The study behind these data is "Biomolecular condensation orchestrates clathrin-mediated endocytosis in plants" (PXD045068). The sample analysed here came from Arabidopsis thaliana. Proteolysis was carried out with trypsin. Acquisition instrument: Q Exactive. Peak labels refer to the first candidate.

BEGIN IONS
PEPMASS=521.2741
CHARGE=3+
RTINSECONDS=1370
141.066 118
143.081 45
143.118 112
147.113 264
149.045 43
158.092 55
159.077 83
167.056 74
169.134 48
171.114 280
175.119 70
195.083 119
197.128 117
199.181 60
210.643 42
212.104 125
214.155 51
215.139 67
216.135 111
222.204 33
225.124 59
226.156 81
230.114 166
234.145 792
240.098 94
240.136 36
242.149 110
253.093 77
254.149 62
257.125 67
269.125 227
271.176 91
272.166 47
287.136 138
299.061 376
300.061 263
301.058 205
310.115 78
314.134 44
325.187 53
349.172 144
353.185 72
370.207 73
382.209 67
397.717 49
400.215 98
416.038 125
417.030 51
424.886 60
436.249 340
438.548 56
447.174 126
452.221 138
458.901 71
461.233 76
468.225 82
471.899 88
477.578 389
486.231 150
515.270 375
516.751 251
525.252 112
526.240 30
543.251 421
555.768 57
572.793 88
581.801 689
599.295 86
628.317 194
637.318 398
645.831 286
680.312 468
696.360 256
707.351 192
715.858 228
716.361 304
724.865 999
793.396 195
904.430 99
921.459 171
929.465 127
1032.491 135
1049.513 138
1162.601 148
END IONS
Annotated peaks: [(147.113, "y1"), (234.145, "y2"), (349.172, "y3"), (486.231, "y4"), (543.251, "y5"), (680.312, "y6"), (793.396, "y7"), (921.459, "y8"), (461.233, "y8^2"), (1049.513, "y9"), (525.252, "y9^2"), (1162.601, "y10"), (581.801, "y10^2"), (645.831, "y11^2"), (696.360, "y12^2"), (724.865, "y13^2"), (171.114, "b2"), (272.166, "b3"), (400.215, "b4"), (216.135, "y2-H2O"), (468.225, "y4-H2O"), (904.430, "y8-NH3"), (452.221, "y8-H2O^2"), (1032.491, "y9-NH3"), (516.751, "y9-NH3^2"), (572.793, "y10-H2O^2"), (637.318, "y11-NH3^2"), (715.858, "y13-H2O^2"), (716.361, "y13-NH3^2"), (254.149, "b3-H2O"), (382.209, "b4-H2O"), (143.118, "a2"), (515.270, "precursor-H2O^3"), (141.066, "int. GT-H2O"), (159.077, "int. GT"), (212.104, "int. TQ-H2O"), (214.155, "int. QL-CO"), (230.114, "int. TQ"), (242.149, "int. QL"), (253.093, "int. HD"), (257.125, "int. QQ"), (269.125, "int. GTQ-H2O"), (287.136, "int. GTQ"), (310.115, "int. GHD"), (370.207, "int. QLQ"), (447.174, "int. HGHD")]
Best hit: LGTQLQQLHGHDSK (prob. 99%)
Mods: none
Formula: C66H108N22O22
Calculated mass: 1560.8009 Da
Mass error: -0.2 ppm
Bonds covered: 13 of 13
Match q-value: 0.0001
Measured neutral mass: 1560.800 Da
Order taken from the database: none